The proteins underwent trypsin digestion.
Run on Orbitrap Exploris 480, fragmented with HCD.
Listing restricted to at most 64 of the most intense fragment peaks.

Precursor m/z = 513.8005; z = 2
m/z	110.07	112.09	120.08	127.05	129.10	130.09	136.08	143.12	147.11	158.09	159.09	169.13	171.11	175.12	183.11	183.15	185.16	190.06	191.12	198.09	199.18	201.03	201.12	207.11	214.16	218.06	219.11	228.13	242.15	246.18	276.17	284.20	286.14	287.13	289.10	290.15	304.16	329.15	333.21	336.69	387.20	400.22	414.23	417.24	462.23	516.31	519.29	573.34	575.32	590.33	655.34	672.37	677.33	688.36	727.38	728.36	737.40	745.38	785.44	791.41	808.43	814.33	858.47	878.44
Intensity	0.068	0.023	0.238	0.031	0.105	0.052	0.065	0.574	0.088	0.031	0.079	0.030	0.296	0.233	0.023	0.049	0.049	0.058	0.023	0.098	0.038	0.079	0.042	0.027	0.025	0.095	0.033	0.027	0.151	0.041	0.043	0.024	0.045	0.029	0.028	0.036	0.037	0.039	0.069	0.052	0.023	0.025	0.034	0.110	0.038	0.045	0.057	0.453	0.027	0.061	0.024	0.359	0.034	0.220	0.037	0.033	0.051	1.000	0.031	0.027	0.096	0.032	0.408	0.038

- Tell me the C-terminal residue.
  Arginine, i.e. R.

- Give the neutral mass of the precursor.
  1025.586 Da, obtained as 2 × (m/z − 1.00728).

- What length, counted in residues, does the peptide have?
  It has 10 residues.

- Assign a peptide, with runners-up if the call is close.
  AGIIPLGETR, confident, 99%

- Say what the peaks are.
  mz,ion
112.09,immonium R-NH3
158.09,y1-NH3+
175.12,y1+
214.16,a3+
242.15,b3+
276.17,y2+
336.69,y6++
462.23,y4+
575.32,y5+
655.34,y6-NH3+
672.37,y6+
785.44,y7+
Likely co-fragmented peptide: GC[Carbamidomethyl]AFAWSVK [z=2] - y1+ 147.11, b2+ 218.06, y2+ 246.18, b3+ 289.10, y3+ 333.21, y4+ 519.29, y5+ 590.33, y6+ 737.40, y7+ 808.43